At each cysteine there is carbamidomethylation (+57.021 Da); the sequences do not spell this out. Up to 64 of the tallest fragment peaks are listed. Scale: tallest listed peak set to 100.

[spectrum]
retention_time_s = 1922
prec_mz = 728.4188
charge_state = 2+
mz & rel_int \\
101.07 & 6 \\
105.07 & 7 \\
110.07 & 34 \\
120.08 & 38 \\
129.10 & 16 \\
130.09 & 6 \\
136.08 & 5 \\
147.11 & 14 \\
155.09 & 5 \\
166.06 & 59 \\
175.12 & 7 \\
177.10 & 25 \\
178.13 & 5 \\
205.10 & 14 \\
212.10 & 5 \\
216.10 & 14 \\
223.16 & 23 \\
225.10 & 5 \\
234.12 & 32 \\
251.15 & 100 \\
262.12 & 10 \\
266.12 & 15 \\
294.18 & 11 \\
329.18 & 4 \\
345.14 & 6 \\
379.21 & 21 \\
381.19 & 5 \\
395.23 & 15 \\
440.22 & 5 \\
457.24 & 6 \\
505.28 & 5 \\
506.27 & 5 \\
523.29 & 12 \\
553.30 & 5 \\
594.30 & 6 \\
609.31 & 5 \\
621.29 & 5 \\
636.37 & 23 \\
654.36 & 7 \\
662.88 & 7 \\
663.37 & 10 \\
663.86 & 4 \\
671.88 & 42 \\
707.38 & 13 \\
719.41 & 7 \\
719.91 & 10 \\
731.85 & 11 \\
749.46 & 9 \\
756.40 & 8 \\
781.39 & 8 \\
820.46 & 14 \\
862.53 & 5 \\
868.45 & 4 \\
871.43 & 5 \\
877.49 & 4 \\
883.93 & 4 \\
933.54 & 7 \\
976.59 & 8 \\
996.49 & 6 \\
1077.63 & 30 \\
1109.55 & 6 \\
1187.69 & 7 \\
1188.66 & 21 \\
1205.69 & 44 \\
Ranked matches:
1) IHQTNLILQTFK - 0.99
Mods: none | Formula: C67H110N18O18 | Error: -1.0 ppm | Explained intensity: 68% | Bond coverage: 11 of 11 | Order not shown by the fragments: none
Assigned peaks: 251.15 is b2, 1205.69 is y10, 671.88 is y11^2, 120.08 is Imm-F, 110.07 is Imm-H, 1077.63 is y9, 223.16 is a2, 636.37 is y5, 1188.66 is y10-NH3, 379.21 is b3, 129.10 is y1-H2O, 395.23 is y3, 266.12 is internal HQ, 147.11 is y1, 216.10 is internal TN, 820.46 is b7, 707.38 is b6, 523.29 is y4, 294.18 is y2, 663.37 is y11-NH3^2, 719.91 is prec-NH3^2, 749.46 is y6, 976.59 is y8, 662.88 is y11-H2O^2, 1187.69 is y10-H2O, 719.41 is prec-H2O^2, 130.09 is y1-NH3, 101.07 is Imm-Q, 457.24 is internal QTNL, 594.30 is b5, 862.53 is y7, 506.27 is y4-NH3, 505.28 is y4-H2O, 329.18 is internal TNL

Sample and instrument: Derived from Homo sapiens. Spectra were acquired by HCD fragmentation.